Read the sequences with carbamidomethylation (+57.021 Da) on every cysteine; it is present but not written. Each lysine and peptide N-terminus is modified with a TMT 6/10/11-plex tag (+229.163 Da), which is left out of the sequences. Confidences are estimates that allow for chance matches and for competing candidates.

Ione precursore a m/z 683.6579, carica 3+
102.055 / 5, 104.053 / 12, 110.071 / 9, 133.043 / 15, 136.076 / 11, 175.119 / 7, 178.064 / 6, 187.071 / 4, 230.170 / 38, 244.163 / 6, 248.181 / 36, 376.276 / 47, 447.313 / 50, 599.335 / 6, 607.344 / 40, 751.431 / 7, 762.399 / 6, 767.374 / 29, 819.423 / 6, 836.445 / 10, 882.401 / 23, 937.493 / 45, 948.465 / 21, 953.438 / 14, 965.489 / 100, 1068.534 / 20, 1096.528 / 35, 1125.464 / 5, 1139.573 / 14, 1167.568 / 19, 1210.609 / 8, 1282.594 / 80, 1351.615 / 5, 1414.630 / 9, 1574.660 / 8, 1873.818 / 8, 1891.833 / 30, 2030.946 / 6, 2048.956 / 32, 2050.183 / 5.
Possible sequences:
#1 RETYGEMADCCAK, probability 0.99
Chemical formula: C78[13C]8H139N21[15N]2O28S3; Calculated monoisotopic mass: 2047.9531 Da; Share of listed intensity explained: 82%; Backbone bonds with an ion: 8 of 12; Protein: Albumin (ALB, P02768); Residues: 105-117; Order taken from the database: R1-G5
What each peak is:
376.28  y1
447.31  y2
607.34  y3
767.37  y4
882.40  y5
953.44  y6
836.45  b5
965.49  b6
1096.53  b7
1167.57  b8
1282.59  b9
599.34  b3-NH3
762.40  b4-NH3
819.42  b5-NH3
948.47  b6-NH3
937.49  a6
1068.53  a7
1139.57  a8
2048.96  precursor
187.07  int GE
102.06  imm. E
104.05  imm. M
133.04  imm. C(cam)
136.08  imm. Y
230.17  cleaved tag

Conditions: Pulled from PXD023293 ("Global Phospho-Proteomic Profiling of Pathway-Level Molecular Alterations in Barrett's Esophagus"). Sample source (organism): Homo sapiens. Experimental condition: material: esophageal biopsy; multiplexed: Barrett's esophagus, paired adjacent normal and non-Barrett's control biopsies. Proteins were subjected to digestion with trypsin. The experiment used Q Exactive HF-X as its mass spectrometer. Fragment peaks have been charge-reduced to 1+ wherever their charge could be determined.